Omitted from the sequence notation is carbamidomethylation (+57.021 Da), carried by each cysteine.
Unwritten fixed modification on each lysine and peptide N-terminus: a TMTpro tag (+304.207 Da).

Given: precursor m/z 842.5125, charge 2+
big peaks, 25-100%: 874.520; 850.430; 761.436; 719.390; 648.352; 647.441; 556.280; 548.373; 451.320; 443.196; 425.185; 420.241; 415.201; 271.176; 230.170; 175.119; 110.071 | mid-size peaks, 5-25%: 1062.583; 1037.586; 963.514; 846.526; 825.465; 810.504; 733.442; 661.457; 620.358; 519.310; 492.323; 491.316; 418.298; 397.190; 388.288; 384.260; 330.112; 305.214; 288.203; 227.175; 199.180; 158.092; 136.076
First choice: DVELLYPVK, probability 0.99
Elemental formula: C67[13C]14H132N12[15N]4O21
Theoretical neutral mass: 1683.0104 Da
Mass error: +0.0 ppm
Explained intensity: 41%
Bond coverage: 7 of 8
Source protein: Epoxide hydrolase 1 (EPHX1, P07099)
Measured neutral mass: 1683.010 Da
Order taken from the database: P7-V8
Annotated peaks: imm Y = 136.076, whole tag = 305.214, b1 = 420.241, y1 = 451.320, a2 = 491.316, b2 = 519.310, a3 = 620.358, y3 = 647.441, b3 = 648.352, a4 = 733.442, b4 = 761.436, y4 = 810.504, a5 = 846.526, b5 = 874.520, b6 = 1037.586
Looks chimeric with: IEGDMIVCAAYAHELPK, charge 3, m/z 842.45; its peaks: y2 = 548.373, y3 = 661.457, b4 = 719.390, b5 = 850.430, b6 = 963.514, b7 = 1062.583

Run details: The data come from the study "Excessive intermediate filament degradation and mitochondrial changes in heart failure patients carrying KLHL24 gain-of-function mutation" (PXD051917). The sample is from Homo sapiens. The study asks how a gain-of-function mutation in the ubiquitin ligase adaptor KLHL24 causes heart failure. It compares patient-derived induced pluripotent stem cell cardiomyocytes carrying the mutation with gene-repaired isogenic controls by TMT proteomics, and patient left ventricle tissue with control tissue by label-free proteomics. Peptides were generated by digestion with trypsin. Note that the data were acquired on Orbitrap Exploris 480 with HCD fragmentation.